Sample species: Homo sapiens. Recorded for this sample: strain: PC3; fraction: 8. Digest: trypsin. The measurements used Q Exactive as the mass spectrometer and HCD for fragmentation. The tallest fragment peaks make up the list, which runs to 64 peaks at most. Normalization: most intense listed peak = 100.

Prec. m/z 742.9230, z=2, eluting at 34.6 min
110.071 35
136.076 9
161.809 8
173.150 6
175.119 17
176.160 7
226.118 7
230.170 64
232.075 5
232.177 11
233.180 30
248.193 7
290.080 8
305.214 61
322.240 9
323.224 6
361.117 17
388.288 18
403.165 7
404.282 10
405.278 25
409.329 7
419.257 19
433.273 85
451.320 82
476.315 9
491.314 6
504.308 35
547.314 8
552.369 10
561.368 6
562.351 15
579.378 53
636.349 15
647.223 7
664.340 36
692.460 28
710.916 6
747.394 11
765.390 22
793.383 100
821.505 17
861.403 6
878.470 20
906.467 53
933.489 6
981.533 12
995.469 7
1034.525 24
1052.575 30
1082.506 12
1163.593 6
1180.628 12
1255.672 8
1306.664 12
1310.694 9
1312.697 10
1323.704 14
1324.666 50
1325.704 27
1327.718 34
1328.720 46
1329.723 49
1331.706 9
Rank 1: (+304.21)-QAC(+57.02)EIQK(+304.21) [99%]
Elemental formula: C51[13C]14H111N13[15N]4O19S
Mass error: +0.0 ppm
Explained intensity: 55%
Cleavages seen: 6 of 6
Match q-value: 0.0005
Protein's organism: Homo sapiens
Residues whose order the peaks leave open: none
Fragment annotation:
232.075 internal-AC(+57.02)
290.080 internal-C(+57.02)E
305.214 cleaved tag
361.117 internal-AC(+57.02)E
403.165 internal-C(+57.02)EI
405.278 a(1)
433.273 b(1)
451.320 y(1)
476.315 a(2)
504.308 b(2)
561.368 y(2)-H2O
562.351 y(2)-NH3
579.378 y(2)
636.349 a(3)
664.340 b(3)
692.460 y(3)
765.390 a(4)
793.383 b(4)
821.505 y(4)
878.470 a(5)
906.467 b(5)
981.533 y(5)
1034.525 b(6)
1052.575 y(6)